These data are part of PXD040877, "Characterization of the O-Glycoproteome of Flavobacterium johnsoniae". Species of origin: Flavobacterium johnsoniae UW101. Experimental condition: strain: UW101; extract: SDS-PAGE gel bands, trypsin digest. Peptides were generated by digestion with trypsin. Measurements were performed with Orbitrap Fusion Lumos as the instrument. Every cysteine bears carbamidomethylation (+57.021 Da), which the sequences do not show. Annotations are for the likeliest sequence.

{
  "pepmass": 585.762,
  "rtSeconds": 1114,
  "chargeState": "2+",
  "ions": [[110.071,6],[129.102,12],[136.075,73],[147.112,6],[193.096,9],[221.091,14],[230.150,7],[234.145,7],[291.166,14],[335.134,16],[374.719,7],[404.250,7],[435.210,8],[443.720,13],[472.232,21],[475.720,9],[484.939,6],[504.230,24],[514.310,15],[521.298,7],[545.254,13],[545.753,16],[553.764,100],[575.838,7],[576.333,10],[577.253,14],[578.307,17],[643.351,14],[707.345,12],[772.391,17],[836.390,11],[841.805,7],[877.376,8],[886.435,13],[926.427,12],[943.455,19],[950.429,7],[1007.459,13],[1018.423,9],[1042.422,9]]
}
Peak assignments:
147.112: y1 +K
578.307: y4 +QRM[Oxidation]
707.345: y5 +E
836.390: y6 +E
950.429: y7 +N
475.720: y7^2
1007.459: y8 +G
504.230: y8^2
221.091: b2 +YG
335.134: b3 +N
877.376: b7
129.102: y1-18
230.150: y2-64
514.310: y4-64
643.351: y5-64
772.391: y6-64
886.435: y7-64
443.720: y7-64^2
943.455: y8-64
472.232: y8-64^2
193.096: a2
553.764: precursor-64^2
577.253: precursor-17^2
136.075: imm(Y)
Candidate: YGNEEQRM[Oxidation]K
Estimated confidence: confident
Other contenders: none in contention
Modifications: oxidation on M8
Molecular formula: C47H75N15O18S
Calculated monoisotopic mass: 1169.5135 Da
Share of listed intensity explained: 76%
Bond coverage: 7 of 8
From protein: glutaryl-CoA dehydrogenase (ETF) (Fjoh_1290, A5FKE5)
Position in protein: 114-122
Organism: Flavobacterium johnsoniae
Neutral mass: 1169.509 Da
Residues whose order the peaks leave open: Q6-R7